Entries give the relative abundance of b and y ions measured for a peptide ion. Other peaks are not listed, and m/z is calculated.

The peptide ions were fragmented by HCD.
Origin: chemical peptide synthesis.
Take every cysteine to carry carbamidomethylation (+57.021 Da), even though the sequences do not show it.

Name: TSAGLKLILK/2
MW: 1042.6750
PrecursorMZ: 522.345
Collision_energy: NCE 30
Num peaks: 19
147.113 75 y_1
189.087 46 b_2
260.124 2 b_3
260.197 44 y_2
317.146 13 b_4
373.281 10 y_3
392.786 15 y_7^2
428.305 100 y_8^2
430.230 12 b_5
471.821 84 y_9^2
486.365 16 y_4
558.325 7 b_6
614.460 31 y_5
671.409 30 b_7
727.544 13 y_6
784.565 50 y_7
855.603 76 y_8
897.577 30 b_9
942.635 16 y_9

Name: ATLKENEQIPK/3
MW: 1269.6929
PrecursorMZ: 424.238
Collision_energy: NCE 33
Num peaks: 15
147.113 15 y_1
173.092 16 b_2
244.166 100 y_2
357.250 10 y_3
485.308 3 y_4
493.269 25 y_8^2
543.314 2 b_5
549.811 12 y_9^2
600.335 5 y_10^2
614.351 2 y_5
657.357 3 b_6
728.394 7 y_6
786.399 2 b_7
857.436 20 y_7
985.531 7 y_8

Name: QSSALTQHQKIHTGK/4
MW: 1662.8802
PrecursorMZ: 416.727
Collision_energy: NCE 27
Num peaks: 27
147.113 11 y_1
204.134 9 y_2
216.098 7 b_2
221.624 7 y_4^2
278.166 4 y_5^2
305.182 23 y_3
316.851 16 y_8^3
342.214 7 y_6^2
393.219 60 y_10^3
406.243 7 y_7^2
408.223 39 b_11^3
430.914 88 y_11^3
442.241 25 y_4
454.593 28 y_12^3
474.772 65 y_8^2
483.604 25 y_13^3
506.599 11 b_14^3
512.615 4 y_14^3
538.802 14 y_9^2
555.325 7 y_5
589.325 100 y_10^2
645.867 65 y_11^2
681.386 25 y_12^2
683.420 9 y_6
724.902 7 y_13^2
811.478 9 y_7
948.537 4 y_8

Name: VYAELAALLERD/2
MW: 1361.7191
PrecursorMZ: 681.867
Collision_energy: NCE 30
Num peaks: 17
134.045 7 y_1
263.139 68 b_2
290.146 14 y_2
334.176 33 b_3
419.188 15 y_3
463.219 21 b_4
532.273 36 y_4
576.303 4 b_5
645.357 39 y_5
647.340 6 b_6
716.394 60 y_6
718.377 5 b_7
787.431 100 y_7
900.515 60 y_8
1029.557 40 y_9
1100.595 93 y_10
1263.658 12 y_11

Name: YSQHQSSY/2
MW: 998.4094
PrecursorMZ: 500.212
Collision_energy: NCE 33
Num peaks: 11
182.081 100 y_1
251.103 21 b_2
269.113 42 y_2
322.643 7 b_5^2
484.204 5 y_4
516.220 26 b_4
621.263 23 y_5
644.279 28 b_5
731.311 31 b_6
818.343 19 b_7
836.353 36 y_7

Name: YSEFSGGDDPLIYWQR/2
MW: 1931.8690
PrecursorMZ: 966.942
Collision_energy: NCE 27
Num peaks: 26
175.119 10 y_1
251.103 12 b_2
303.178 17 y_2
380.145 23 b_3
489.257 42 y_3
527.214 8 b_4
614.246 5 b_5
652.320 100 y_4
671.267 2 b_6
703.839 2 y_12^2
728.289 1 b_7
765.404 19 y_5
777.373 4 y_13^2
841.894 1 y_14^2
843.316 4 b_8
878.488 3 y_6
975.541 60 y_7
1090.568 15 y_8
1168.479 5 b_11
1205.595 7 y_9
1262.616 14 y_10
1281.563 8 b_12
1319.638 33 y_11
1406.670 35 y_12
1444.627 2 b_13
1553.738 9 y_13

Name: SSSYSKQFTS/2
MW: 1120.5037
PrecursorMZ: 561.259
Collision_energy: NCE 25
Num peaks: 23
106.050 17 y_1
175.071 35 b_2
207.098 46 y_2
262.103 12 b_3
354.166 5 y_3
384.680 1 b_7^2
425.167 10 b_4
430.711 6 y_7^2
458.214 6 b_8^2
474.227 15 y_8^2
482.225 9 y_4
508.738 42 b_9^2
512.199 5 b_5
517.743 7 y_9^2
610.320 16 y_5
640.294 5 b_6
697.352 100 y_6
768.352 20 b_7
860.415 36 y_7
915.421 54 b_8
947.447 43 y_8
1016.468 13 b_9
1034.479 2 y_9